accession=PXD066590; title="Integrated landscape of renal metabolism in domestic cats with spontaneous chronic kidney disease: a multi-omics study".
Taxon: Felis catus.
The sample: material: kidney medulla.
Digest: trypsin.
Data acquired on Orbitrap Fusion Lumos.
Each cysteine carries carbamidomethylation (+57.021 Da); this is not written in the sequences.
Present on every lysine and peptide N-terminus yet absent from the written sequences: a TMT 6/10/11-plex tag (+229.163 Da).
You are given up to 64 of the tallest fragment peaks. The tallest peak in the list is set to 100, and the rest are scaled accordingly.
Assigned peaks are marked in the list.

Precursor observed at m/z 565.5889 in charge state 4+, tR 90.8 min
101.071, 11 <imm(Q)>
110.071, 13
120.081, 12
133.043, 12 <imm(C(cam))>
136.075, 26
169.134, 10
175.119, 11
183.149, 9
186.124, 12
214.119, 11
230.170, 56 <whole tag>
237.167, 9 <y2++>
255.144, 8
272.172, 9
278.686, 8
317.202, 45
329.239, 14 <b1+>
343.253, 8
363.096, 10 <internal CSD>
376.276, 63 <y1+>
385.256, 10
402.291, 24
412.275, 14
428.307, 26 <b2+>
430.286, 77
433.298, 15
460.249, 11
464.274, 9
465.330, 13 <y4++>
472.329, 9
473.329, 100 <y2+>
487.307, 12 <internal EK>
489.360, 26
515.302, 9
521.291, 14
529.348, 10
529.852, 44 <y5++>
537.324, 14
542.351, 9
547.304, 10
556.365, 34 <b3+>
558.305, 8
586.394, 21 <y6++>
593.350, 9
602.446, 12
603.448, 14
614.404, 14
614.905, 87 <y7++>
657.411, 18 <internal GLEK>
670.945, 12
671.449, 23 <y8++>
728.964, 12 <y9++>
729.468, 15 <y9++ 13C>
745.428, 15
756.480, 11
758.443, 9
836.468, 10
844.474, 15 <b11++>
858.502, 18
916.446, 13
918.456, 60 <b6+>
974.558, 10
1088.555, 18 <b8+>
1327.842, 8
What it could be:
* VVQCSDLGLEKVPK (99%)
Mods: only the fixed ones | Error: -0.5 ppm | Share of listed intensity explained: 53% | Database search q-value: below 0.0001 | Taxon: Felis catus | Precursor neutral mass: 2258.326 Da